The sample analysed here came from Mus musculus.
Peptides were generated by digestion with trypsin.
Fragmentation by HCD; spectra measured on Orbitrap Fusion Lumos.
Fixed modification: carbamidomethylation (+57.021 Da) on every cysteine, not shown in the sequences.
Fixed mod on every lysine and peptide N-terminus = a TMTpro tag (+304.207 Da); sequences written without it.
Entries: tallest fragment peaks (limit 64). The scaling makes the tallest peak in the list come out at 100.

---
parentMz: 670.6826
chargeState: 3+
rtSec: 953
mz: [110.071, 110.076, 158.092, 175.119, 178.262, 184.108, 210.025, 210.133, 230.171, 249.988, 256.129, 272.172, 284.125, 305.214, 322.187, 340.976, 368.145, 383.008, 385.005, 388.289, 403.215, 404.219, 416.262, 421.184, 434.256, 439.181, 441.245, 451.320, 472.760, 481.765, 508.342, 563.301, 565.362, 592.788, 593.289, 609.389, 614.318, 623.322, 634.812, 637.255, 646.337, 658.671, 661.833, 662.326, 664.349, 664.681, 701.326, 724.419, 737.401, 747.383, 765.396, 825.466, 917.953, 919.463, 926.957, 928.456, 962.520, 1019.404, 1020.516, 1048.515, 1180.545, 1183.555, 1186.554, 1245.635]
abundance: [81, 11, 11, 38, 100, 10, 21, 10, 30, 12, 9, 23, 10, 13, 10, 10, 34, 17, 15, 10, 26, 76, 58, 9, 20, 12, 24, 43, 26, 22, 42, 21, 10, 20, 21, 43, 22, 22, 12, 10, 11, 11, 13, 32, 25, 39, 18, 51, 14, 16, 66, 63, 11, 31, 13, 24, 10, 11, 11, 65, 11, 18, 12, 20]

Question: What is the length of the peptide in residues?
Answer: A total of 13 residues.

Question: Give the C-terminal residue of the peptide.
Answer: Lysine [K].

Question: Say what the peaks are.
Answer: 451.320 (y1 +K), 508.342 (y2 +G), 609.389 (y3 +T), 724.419 (y4 +D), 825.466 (y5 +T), 962.520 (y6 +H), 481.765 (y6^2), 1245.635 (y9 +PGE), 623.322 (y9^2), 434.256 (b1 +E), 563.301 (b2 +E), 664.349 (b3 +T), 765.396 (b4 +T), 919.463 (b6 +PG), 1048.515 (b7 +E), 593.289 (b8^2 +H), 701.326 (b10^2 +TD), 472.760 (y6-18^2), 614.318 (y9-18^2), 646.337 (b3-18), 747.383 (b4-18), 634.812 (b9-18^2), 737.401 (a4), 1020.516 (a7), 664.681 (parent-18^3), 256.129 (int. TPG), 284.125 (int. PGE), 421.184 (int. PGEH), 637.255 (int. PGEHTD), 110.071 (imm. H), 305.214 (cleaved tag)

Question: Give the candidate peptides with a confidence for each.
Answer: EETTPGEHTDTGK - very high, 99%

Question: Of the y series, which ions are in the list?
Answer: y1, y2, y3, y4, y5, y6 and y9.

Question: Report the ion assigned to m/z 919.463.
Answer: What appears at m/z 919.463 is b6, namely the first 6 residues (EETTPG), charge 1+.

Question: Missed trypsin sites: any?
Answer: Count: 0.

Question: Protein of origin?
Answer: CapZ-interacting protein (Rcsd1, Q3UZA1), residues 300 to 312.